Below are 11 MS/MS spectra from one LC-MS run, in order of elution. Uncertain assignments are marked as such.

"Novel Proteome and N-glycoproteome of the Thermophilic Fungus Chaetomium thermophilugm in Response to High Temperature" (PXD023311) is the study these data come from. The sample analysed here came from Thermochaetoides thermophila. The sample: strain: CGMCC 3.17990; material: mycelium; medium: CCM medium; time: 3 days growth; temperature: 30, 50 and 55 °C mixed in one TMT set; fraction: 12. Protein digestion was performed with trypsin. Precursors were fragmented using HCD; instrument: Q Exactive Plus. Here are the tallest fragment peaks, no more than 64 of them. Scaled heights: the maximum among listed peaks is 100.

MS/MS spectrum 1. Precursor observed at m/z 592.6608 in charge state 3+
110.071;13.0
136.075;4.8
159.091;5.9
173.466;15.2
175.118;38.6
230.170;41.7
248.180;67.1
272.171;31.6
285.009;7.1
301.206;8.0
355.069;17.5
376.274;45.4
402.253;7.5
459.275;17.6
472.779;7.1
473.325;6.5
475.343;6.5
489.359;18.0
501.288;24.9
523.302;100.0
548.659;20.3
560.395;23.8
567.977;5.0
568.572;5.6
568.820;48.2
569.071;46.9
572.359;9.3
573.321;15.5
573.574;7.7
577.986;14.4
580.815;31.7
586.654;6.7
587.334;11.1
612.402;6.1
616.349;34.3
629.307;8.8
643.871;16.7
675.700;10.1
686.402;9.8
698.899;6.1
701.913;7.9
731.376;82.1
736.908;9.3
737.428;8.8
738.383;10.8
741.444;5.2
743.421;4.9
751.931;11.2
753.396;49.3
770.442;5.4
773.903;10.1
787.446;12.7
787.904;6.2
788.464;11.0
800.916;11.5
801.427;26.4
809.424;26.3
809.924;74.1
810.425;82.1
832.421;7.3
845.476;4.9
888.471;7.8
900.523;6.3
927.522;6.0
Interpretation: [+229.1629]-ATVDDTPK[+229.1629]WER
Estimated confidence: 99%
Fragment annotation: 175.118 is y1 +R, 472.779 is y5++, 523.302 is y6++ +T, 580.815 is y7++ +D, 738.383 is y10++ +TVD, 301.206 is b1 +[+229.1629]-A, 402.253 is b2 +T, 616.349 is b4 +VD, 731.376 is b5 +D, 832.421 is b6 +T, 643.871 is b8++ +PK[+229.1629], 736.908 is b9++ +W, 801.427 is b10++ +E, 927.522 is y5-NH3, 473.325 is a3, 586.654 is parent-H2O+++, 770.442 is internal PK[+229.1629]WE, 159.091 is imm. W, 230.170 is whole tag

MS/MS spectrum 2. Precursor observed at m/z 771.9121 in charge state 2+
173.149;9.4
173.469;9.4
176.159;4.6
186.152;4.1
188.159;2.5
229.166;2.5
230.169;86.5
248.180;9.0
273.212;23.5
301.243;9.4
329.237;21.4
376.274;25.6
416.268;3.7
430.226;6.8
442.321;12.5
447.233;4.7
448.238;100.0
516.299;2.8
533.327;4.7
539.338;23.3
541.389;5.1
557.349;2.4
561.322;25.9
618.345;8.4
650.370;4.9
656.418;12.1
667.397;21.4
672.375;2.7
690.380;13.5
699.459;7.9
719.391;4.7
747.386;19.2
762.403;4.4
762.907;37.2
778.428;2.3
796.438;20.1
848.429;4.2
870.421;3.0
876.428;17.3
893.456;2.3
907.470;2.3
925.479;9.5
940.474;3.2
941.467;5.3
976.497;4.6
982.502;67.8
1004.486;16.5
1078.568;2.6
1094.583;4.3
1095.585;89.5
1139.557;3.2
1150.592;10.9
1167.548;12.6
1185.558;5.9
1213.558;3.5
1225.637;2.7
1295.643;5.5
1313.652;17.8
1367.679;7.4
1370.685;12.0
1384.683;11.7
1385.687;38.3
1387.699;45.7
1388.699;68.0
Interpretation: [+229.1629]-W[+31.9898]IGEEQYK[+229.1629]
Estimated confidence: 90%
Fragment annotation: 376.274 is y1 +K[+229.1629], 539.338 is y2 +Y, 667.397 is y3 +Q, 796.438 is y4 +E, 925.479 is y5 +E, 982.502 is y6 +G, 1095.585 is y7 +I, 448.238 is b1 +[+229.1629]-W[+31.9898], 561.322 is b2 +I, 618.345 is b3 +G, 747.386 is b4 +E, 876.428 is b5 +E, 1004.486 is b6 +Q, 1167.548 is b7 +Y, 650.370 is y3-NH3, 778.428 is y4-H2O, 907.470 is y5-H2O, 1078.568 is y7-NH3, 533.327 is a2, 719.391 is a4, 848.429 is a5, 976.497 is a6, 1139.557 is a7, 762.907 is parent-H2O++, 230.169 is whole tag

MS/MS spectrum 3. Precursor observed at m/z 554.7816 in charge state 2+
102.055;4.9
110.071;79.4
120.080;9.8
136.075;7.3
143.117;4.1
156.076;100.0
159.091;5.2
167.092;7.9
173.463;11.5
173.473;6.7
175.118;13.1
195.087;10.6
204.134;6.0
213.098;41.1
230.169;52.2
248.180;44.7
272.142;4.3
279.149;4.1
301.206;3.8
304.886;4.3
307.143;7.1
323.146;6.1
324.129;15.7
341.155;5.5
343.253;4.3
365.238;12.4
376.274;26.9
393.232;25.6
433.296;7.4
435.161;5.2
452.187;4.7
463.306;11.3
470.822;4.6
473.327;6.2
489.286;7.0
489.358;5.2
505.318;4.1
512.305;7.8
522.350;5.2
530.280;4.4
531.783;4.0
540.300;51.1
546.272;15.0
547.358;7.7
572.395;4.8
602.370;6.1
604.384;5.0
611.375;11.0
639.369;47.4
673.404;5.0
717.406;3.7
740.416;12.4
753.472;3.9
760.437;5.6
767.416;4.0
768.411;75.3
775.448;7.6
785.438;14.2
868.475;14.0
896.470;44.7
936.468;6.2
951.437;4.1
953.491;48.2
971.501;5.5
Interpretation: [+229.1629]-YFVEQGH
Estimated confidence: 99%
Fragment annotation: 156.076 is y1 +H, 213.098 is y2 +G, 341.155 is y3 +Q, 393.232 is b1 +[+229.1629]-Y, 540.300 is b2 +F, 639.369 is b3 +V, 768.411 is b4 +E, 896.470 is b5 +Q, 953.491 is b6 +G, 195.087 is y2-H2O, 323.146 is y3-H2O, 324.129 is y3-NH3, 452.187 is y4-H2O, 936.468 is b6-NH3, 365.238 is a1, 512.305 is a2, 611.375 is a3, 740.416 is a4, 868.475 is a5, 546.272 is parent-NH3++, 102.055 is imm. E, 110.071 is imm. H, 120.080 is imm. F, 136.075 is imm. Y, 230.169 is whole tag

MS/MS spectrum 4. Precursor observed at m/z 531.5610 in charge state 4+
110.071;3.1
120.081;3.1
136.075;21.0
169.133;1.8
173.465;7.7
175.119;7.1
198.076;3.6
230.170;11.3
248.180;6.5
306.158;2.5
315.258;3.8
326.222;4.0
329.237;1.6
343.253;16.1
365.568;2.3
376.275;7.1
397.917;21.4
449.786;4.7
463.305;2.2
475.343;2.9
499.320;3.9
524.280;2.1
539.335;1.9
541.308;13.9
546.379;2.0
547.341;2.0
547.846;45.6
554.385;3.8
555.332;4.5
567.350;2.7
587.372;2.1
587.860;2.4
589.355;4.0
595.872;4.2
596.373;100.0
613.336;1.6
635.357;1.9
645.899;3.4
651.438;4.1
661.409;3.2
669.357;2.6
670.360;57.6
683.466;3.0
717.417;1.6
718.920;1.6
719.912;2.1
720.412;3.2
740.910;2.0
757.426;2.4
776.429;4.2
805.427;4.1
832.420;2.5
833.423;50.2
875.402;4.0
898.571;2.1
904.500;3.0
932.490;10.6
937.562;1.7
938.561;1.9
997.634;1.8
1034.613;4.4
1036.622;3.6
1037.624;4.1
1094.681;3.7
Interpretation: [+229.1629]-IPDDYVPPVK[+229.1629]PPTAR
Estimated confidence: 99%
Fragment annotation: 175.119 is y1 +R, 541.308 is y5, 898.571 is y6 +K[+229.1629], 449.786 is y6++, 997.634 is y7 +V, 499.320 is y7++, 1094.681 is y8 +P, 547.846 is y8++, 365.568 is y8+++, 596.373 is y9++ +P, 397.917 is y9+++, 343.253 is b1 +[+229.1629]-I, 555.332 is b3 +PD, 670.360 is b4 +D, 833.423 is b5 +Y, 932.490 is b6 +V, 524.280 is y5-NH3, 539.335 is y8-NH3++, 587.372 is y9-H2O++, 587.860 is y9-NH3++, 718.920 is y11-NH3++, 315.258 is a1, 805.427 is a5, 904.500 is a6, 554.385 is internal PVK[+229.1629], 651.438 is internal PPVK[+229.1629], 136.075 is imm. Y, 230.170 is whole tag

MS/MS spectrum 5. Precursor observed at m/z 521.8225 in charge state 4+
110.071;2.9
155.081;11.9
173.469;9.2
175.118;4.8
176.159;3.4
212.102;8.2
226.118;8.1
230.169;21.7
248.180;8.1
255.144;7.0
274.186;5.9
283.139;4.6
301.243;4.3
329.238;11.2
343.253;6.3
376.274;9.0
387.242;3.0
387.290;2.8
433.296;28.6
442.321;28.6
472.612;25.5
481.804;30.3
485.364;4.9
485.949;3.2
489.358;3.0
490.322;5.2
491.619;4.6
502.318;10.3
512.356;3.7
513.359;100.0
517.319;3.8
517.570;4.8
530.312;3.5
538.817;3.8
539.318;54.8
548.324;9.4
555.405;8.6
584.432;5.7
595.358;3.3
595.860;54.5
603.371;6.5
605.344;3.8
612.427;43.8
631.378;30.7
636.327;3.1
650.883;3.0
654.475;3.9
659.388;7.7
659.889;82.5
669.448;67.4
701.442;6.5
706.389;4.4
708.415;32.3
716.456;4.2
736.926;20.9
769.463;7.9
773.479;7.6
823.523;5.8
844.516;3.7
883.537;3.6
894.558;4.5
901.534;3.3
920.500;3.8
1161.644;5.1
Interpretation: [+229.1629]-VLAVGPGALDK[+229.1629]D[+57.0215]GK[+229.1629]
Estimated confidence: 70%
Other contenders: [+229.1629]-VLAVGPGALD[+57.0215]K[+229.1629]DGK[+229.1629] (5%)
The peaks do not settle the modification site.
Fragment annotation under the best match: 376.274 is y1 +K[+229.1629], 433.296 is y2 +G, 605.344 is y3 +D[+57.0215], 481.804 is y4++ +K[+229.1629], 539.318 is y5++ +D, 595.860 is y6++ +L, 631.378 is y7++ +A, 659.889 is y8++ +G, 708.415 is y9++ +P, 472.612 is y9+++, 736.926 is y10++ +G, 491.619 is y10+++, 548.324 is y12+++ +AV, 329.238 is b1 +[+229.1629]-V, 442.321 is b2 +L, 513.359 is b3 +A, 612.427 is b4 +V, 669.448 is b5 +G, 823.523 is b7 +PG, 894.558 is b8 +A, 530.312 is y5-H2O++, 650.883 is y8-H2O++, 301.243 is a1, 485.364 is a3, 584.432 is a4, 517.319 is parent-H2O++++, 517.570 is parent-NH3++++, 155.081 is internal GP, 212.102 is internal GPG, 226.118 is internal PGA, 283.139 is internal GPGA, 230.169 is whole tag

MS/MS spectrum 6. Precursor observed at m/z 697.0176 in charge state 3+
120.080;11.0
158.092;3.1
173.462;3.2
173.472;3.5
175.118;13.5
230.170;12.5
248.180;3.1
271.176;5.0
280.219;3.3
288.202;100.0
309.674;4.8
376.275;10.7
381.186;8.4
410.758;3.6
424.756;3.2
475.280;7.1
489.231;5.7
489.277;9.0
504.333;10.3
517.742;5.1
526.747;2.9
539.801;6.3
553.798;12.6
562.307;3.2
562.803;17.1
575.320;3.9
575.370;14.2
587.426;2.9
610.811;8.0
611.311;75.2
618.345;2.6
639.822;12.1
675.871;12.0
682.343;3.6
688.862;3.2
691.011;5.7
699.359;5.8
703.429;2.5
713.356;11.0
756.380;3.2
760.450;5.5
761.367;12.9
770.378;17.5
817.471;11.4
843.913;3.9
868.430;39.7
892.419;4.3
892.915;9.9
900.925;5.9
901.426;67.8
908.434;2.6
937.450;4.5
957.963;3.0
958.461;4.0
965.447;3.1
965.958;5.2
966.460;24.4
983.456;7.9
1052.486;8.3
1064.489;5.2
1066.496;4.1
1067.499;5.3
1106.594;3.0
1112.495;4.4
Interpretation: [+229.1629]-K[+229.1629]TC[+57.0215]EEN[+0.9840]GFNFDLR
Estimated confidence: 99%
Fragment annotation: 175.118 is y1 +R, 288.202 is y2 +L, 868.430 is y7, 983.456 is y8 +N[+0.9840], 1112.495 is y9 +E, 587.426 is b1 +[+229.1629]-K[+229.1629], 424.756 is b3++ +TC[+57.0215], 489.277 is b4++ +E, 1106.594 is b5 +E, 553.798 is b5++, 611.311 is b6++ +N[+0.9840], 639.822 is b7++ +G, 713.356 is b8++ +F, 770.378 is b9++ +N, 843.913 is b10++ +F, 901.426 is b11++ +D, 957.963 is b12++ +L, 158.092 is y1-NH3, 271.176 is y2-NH3, 965.447 is y8-H2O, 761.367 is b9-H2O++, 892.419 is b11-H2O++, 892.915 is b11-NH3++, 691.011 is parent-H2O+++, 120.080 is imm. F, 230.170 is whole tag, 958.461 is b12++ isotope

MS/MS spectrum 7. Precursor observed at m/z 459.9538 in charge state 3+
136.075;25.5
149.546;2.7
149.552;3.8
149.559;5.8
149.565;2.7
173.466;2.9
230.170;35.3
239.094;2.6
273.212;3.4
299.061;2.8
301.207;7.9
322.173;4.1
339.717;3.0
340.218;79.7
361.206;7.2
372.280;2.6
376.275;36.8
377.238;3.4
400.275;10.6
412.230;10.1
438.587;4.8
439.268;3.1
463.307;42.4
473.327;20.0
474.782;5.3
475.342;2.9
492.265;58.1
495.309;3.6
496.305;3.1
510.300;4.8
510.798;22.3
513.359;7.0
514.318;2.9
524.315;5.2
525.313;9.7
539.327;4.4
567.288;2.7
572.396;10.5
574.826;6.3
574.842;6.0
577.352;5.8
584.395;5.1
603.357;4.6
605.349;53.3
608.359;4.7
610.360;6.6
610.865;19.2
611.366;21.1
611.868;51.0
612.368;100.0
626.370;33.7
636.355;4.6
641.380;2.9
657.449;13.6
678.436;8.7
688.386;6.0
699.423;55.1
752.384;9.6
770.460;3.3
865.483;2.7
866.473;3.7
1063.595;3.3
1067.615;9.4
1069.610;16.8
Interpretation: no reliable match

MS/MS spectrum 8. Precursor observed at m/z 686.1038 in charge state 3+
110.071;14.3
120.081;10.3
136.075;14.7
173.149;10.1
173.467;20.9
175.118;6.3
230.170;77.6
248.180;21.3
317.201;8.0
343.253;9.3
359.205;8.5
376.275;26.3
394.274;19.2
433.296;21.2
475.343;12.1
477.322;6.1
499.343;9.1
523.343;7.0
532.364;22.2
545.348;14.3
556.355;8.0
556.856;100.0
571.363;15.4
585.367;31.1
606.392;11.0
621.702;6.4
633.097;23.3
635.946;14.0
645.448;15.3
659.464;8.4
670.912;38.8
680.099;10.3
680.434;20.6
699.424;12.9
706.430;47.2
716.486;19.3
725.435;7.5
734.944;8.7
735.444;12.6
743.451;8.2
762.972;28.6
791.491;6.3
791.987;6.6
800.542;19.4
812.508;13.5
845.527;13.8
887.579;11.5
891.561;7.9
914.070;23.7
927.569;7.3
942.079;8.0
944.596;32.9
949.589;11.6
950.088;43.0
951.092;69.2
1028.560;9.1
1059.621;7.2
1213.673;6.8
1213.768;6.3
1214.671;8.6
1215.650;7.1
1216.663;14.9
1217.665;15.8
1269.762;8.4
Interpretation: no peptide assigned

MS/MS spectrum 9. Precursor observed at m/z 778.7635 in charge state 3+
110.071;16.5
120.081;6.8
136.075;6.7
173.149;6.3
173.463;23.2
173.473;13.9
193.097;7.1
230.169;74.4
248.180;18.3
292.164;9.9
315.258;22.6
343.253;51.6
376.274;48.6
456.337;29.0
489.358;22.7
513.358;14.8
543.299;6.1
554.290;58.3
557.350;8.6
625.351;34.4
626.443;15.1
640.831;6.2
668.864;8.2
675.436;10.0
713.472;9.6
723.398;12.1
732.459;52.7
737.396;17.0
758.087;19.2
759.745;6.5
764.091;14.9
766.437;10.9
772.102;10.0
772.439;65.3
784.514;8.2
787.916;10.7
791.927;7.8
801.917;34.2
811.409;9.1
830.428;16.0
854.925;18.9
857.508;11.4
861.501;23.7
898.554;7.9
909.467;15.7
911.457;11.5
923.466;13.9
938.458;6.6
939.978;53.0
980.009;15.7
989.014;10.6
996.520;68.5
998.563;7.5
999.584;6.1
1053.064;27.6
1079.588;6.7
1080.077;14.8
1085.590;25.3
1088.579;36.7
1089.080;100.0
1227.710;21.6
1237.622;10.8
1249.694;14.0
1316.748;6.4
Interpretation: [+229.1629]-LIGLSANTLDSHEGWIK[+229.1629], carrying a sodium ion in place of a proton (+21.982 Da) at an undetermined site
Estimated confidence: 90%
Fragment annotation: 376.274 is y1 +K[+229.1629], 489.358 is y2 +I, 675.436 is y3 +W, 732.459 is y4 +G, 861.501 is y5 +E, 998.563 is y6 +H, 1085.590 is y7 +S, 543.299 is y7++, 811.409 is y12++, 854.925 is y13++ +S, 939.978 is y15++ +GL, 996.520 is y16++ +I, 343.253 is b1 +[+229.1629]-L, 456.337 is b2 +I, 513.358 is b3 +G, 626.443 is b4 +L, 713.472 is b5 +S, 784.514 is b6 +A, 898.554 is b7 +N, 1249.694 is b10 +TLD[+21.9819], 737.396 is b12++ +SH, 801.917 is b13++ +E, 830.428 is b14++ +G, 923.466 is b15++ +W, 980.009 is b16++ +I, 315.258 is a1, 110.071 is imm. H, 230.169 is whole tag

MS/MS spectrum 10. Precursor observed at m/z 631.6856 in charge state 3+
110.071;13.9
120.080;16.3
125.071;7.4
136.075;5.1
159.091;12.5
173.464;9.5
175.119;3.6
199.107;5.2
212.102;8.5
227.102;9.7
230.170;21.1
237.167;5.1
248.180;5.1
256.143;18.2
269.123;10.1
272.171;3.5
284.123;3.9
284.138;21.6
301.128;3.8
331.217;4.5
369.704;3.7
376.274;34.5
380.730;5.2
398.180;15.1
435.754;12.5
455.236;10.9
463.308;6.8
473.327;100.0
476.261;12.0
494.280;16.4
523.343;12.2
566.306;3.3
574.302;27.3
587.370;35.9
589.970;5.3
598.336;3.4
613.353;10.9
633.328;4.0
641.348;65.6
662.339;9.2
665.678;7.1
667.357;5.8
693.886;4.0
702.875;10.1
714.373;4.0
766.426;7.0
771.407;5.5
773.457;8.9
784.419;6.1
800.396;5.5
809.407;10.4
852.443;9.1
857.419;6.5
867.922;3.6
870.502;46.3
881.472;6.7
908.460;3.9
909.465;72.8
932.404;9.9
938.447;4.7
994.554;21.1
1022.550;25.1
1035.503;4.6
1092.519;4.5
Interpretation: [+229.1629]-TYFPNGIPWNPK[+229.1629] at M+1
Estimated confidence: 99%
Fragment annotation: 376.274 is y1 +K[+229.1629], 473.327 is y2 +P, 237.167 is y2++, 587.370 is y3 +N, 870.502 is y5 +PW, 435.754 is y5++, 331.217 is b1 +[+229.1629]-T, 494.280 is b2 +Y, 641.348 is b3 +F, 852.443 is b5 +PN, 909.465 is b6 +G, 1022.550 is b7 +I, 613.353 is a3, 881.472 is a6, 994.554 is a7, 212.102 is internal PN, 256.143 is internal PW-CO, 269.123 is internal PNG, 284.138 is internal PW, 301.128 is internal WN, 398.180 is internal PWN, 120.080 is imm. F, 136.075 is imm. Y, 159.091 is imm. W, 230.170 is whole tag

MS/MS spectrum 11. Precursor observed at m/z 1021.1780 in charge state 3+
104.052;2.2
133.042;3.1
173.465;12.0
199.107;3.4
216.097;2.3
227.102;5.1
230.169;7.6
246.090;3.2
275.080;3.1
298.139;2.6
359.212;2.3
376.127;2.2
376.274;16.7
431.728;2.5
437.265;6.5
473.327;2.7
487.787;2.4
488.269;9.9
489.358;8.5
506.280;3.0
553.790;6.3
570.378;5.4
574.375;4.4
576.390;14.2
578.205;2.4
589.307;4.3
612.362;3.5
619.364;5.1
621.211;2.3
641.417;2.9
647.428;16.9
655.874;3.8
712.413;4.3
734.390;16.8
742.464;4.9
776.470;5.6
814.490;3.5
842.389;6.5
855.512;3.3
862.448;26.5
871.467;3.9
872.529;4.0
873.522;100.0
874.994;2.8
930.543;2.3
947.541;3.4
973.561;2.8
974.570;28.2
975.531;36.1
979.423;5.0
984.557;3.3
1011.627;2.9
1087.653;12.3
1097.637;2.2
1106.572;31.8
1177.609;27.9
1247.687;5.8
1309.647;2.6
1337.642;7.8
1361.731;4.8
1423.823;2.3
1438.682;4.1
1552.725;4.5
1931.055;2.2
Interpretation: [+229.1629]-EFLDQLMAC[+57.0215]TNM[+15.9949]NC[+57.0215]LTPEASLK[+229.1629] at M+1
Estimated confidence: 90%
Fragment annotation: 376.274 is y1 +K[+229.1629], 489.358 is y2 +L, 576.390 is y3 +S, 647.428 is y4 +A, 776.470 is y5 +E, 873.522 is y6 +P, 437.265 is y6++, 974.570 is y7 +T, 487.787 is y7++, 1087.653 is y8 +L, 1247.687 is y9 +C[+57.0215], 1361.731 is y10 +N, 359.212 is b1 +[+229.1629]-E, 506.280 is b2 +F, 619.364 is b3 +L, 734.390 is b4 +D, 862.448 is b5 +Q, 975.531 is b6 +L, 1106.572 is b7 +M, 1177.609 is b8 +A, 1337.642 is b9 +C[+57.0215], 1438.682 is b10 +T, 1552.725 is b11 +N, 855.512 is y6-H2O, 488.269 is b2-H2O, 947.541 is a6, 1309.647 is a9, 199.107 is internal TP, 216.097 is internal TN, 227.102 is internal PE, 275.080 is internal NC[+57.0215], 298.139 is internal PEA, 376.127 is internal C[+57.0215]TN, 104.052 is imm. M, 133.042 is imm. C(cam), 230.169 is whole tag